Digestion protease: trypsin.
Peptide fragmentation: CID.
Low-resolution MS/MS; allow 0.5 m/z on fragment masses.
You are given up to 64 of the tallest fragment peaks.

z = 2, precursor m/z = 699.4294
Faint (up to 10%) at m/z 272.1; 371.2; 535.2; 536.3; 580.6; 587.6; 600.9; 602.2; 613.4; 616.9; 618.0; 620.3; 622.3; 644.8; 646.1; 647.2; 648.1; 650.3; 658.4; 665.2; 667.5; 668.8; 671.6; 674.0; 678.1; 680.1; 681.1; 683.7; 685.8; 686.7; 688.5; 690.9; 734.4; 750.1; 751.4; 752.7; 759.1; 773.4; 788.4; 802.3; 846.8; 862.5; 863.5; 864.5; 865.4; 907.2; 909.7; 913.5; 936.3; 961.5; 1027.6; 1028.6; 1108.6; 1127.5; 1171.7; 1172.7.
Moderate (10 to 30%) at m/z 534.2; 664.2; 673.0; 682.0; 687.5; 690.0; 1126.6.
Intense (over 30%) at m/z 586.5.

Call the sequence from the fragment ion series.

The precursor ion (m/z 699.4294, charge 2+) has a neutral mass of 1396.844 Da.

y series, read from the C-terminus, beginning at water plus a proton (19.018):
y2 272.1: +253.1 = a gap that could be P + R
y3 371.2: +99.1 = V
y4 534.2: +163.0 = Y
y? 862.5: +328.3 = a gap, not read here
y? 961.5: +99.0 = V
y? 1171.7: +210.2 = a gap that could be L/I + P
From: last y ion; to: whole peptide (MH+); difference: 226.2 = a gap that could be E + P, or L/I + L/I

From the N-terminus, the b series, with one proton (1.007) as its origin:
b? 536.3: +535.3 = a gap, not read here
b? 664.2: +127.9 = K/Q
b? 751.4: +87.2 = S
b? 864.5: +113.1 = L/I
b? 1027.6: +163.1 = Y
b? 1126.6: +99.0 = V
Difference between MH+ less water and the last b ion: 253.2 = a gap that could be P + R

So far the sequence reads (226.2 Da)(210.2 Da)V(K/Q)SLYV(253.1 Da), with masses in place of the unread parts. Each L may be isoleucine.

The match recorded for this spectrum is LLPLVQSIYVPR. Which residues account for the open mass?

LL weighs 226.168, for the gap of 226.2.
PL weighs 210.137, for the gap of 210.2.
PR weighs 253.154, for the gap of 253.1.
Calculated mass 1396.844 Da; observed 1396.844 Da.

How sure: secure, 99%
Matched peaks:
272.1: y2
371.2: y3
534.2: y4
535.2: y4 13C
536.3: b5
586.5: y10 2+
664.2: b6
665.2: b6 13C
751.4: b7
862.5: y7
863.5: y7 13C
864.5: b8
865.4: b8 13C
961.5: y8
1027.6: b9
1028.6: b9 13C
1108.6: b10-H2O
1126.6: b10
1127.5: b10 13C
1171.7: y10
1172.7: y10 13C